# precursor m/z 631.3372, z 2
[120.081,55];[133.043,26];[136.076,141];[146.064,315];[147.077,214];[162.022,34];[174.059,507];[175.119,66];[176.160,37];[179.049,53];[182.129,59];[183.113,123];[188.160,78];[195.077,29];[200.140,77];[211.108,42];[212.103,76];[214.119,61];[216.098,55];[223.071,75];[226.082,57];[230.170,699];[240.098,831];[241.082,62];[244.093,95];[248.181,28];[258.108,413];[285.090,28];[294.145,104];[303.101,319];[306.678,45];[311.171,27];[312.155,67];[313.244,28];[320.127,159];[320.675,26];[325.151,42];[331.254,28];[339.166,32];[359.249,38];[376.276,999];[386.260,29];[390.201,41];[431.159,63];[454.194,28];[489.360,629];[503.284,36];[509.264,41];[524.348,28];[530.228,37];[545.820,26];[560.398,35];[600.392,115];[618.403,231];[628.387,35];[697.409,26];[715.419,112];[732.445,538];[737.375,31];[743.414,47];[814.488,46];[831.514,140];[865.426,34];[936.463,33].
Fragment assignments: y1 376.276, int. EQ-H2O 240.098, tag ion 230.170, y2 489.360, y4 732.445, b1 174.059, int. EQ 258.108, b2 303.101, a1 146.064, y3 618.403, y5 831.514, y3-H2O 600.392, y4-NH3 715.419, int. NE 244.093, b3 431.159, int. VN 214.119, int. NE-H2O 226.082, int. NE-CO 216.098, y5-NH3 814.488, y1-NH3 359.249, b4 530.228, b2-H2O 285.090
Plausible peptides:
  (ac)-MEQVNELK(tmt), high, 99%
Calculated monoisotopic mass: 1260.6587 Da
Precursor error: +0.9 ppm
Bonds covered: 7 of 7
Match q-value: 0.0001
Source protein: Stress-induced-phosphoprotein 1 (Stip1, Q60864)
Protein positions: 1-8
Precursor neutral mass: 1260.660 Da
Stretches of unproven order: none

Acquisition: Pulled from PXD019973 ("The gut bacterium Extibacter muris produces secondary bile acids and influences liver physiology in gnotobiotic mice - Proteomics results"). The sample derives from Mus musculus. The sample: material: liver. For digestion, trypsin was used. Spectra from Q Exactive HF.